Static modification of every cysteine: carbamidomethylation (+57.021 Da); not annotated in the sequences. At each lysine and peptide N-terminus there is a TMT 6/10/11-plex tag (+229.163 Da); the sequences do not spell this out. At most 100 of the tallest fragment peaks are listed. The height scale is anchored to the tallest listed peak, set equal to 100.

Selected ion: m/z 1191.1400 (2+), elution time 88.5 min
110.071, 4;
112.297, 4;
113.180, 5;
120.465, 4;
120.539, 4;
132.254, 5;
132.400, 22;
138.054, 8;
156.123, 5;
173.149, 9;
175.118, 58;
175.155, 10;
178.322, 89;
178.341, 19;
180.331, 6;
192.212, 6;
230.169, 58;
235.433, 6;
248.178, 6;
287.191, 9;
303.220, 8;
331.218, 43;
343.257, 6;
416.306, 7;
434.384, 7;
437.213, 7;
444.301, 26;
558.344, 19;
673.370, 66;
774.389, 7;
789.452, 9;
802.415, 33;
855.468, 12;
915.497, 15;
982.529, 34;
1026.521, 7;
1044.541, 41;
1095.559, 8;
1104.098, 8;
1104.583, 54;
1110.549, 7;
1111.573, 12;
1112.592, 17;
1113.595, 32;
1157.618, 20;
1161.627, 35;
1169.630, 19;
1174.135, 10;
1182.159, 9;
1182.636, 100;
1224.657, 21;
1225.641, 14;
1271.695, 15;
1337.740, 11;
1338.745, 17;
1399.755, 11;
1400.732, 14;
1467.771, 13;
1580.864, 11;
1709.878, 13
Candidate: TLNDELEIIEGMKFDR, firm
Precursor error: -2.5 ppm | Intensity explained: 54% | Cleavages seen: 12 of 15 | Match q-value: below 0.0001 | Protein: 60 kDa heat shock protein, mitochondrial (HSPD1, P10809) | Residues: 206-221 | Organism: Homo sapiens | Order not shown by the fragments: G11-K13, F14-D15
Ions assigned: {"y1": 175.12, "whole tag": 230.17, "a1": 303.22, "b1": 331.22, "a2": 416.31, "y3": 437.21, "b2": 444.30, "b3": 558.34, "b4": 673.37, "b5": 802.42, "b6": 915.50, "y6": 982.53, "b7-H2O": 1026.52, "b7": 1044.54, "b15-NH3++": 1095.56, "y7": 1111.57, "b8": 1157.62, "prec-NH3++": 1182.64, "y8": 1224.66, "y9": 1337.74, "y9 isotope": 1338.75, "b10": 1399.76}

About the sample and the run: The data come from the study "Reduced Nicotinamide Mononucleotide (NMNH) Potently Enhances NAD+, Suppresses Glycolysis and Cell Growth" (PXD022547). The sample analysed here came from Homo sapiens. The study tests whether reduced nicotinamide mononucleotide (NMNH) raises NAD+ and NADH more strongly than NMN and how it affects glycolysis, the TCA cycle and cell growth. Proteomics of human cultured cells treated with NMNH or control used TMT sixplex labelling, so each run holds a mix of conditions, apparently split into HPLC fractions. Sample conditions: material: cultured cells. Peptides were generated by digestion with trypsin. Fragmentation was carried out by HCD, with Orbitrap Fusion Lumos as the instrument.